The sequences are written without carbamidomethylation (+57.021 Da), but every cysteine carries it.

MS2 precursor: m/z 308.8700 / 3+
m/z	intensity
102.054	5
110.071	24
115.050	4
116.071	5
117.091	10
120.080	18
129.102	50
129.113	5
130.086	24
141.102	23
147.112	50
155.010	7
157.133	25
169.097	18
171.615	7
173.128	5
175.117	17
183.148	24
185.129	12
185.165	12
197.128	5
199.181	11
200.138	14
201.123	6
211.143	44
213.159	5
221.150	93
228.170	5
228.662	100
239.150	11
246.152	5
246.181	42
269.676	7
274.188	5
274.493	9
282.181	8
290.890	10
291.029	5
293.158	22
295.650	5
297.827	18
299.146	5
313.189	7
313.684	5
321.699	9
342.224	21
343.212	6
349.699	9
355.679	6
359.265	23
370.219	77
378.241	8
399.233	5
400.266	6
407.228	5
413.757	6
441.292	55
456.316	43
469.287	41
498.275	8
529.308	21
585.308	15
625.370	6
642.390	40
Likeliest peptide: VRGGVPLVK [99%]
Modifications: none; Elemental formula: C42H77N13O10; Mass error: -3.7 ppm; Bonds covered: 5 of 8; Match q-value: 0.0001; Residues whose order the peaks leave open: V1-G4
Peak identities: 120.080 (b2-NH3²⁺), 129.102 (y1-H2O), 129.113 (R immonium), 130.086 (y1-NH3), 147.112 (y1), 228.170 (y2-H2O), 228.662 (y4²⁺), 239.150 (b2-NH3), 246.181 (y2), 342.224 (a4), 359.265 (y3), 370.219 (b4), 441.292 (a5), 456.316 (y4), 469.287 (b5)
Apparently also in the isolation window: PALLERPK [z=3] - 169.097 (b2), 282.181 (b3), 400.266 (y3), 529.308 (y4), 642.390 (y5)

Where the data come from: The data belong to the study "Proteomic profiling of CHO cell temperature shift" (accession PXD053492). organism=Cricetulus griseus. The study asks how lowering culture temperature changes the proteome of a monoclonal antibody-producing CHO-K1 cell line. Shake-flask cultures were grown at 37 °C, and after 48 h some flasks were shifted to 31 °C while the others stayed at 37 °C. Cells were sampled for label-free LC-MS/MS proteomics. Sample conditions: strain: CHO-K1 (monoclonal antibody producing); material: cells; medium: SFM-II; treatment: temperature shift to 31 °C. The peptides come from proteins digested with trypsin. Instrument: Orbitrap Eclipse, HCD.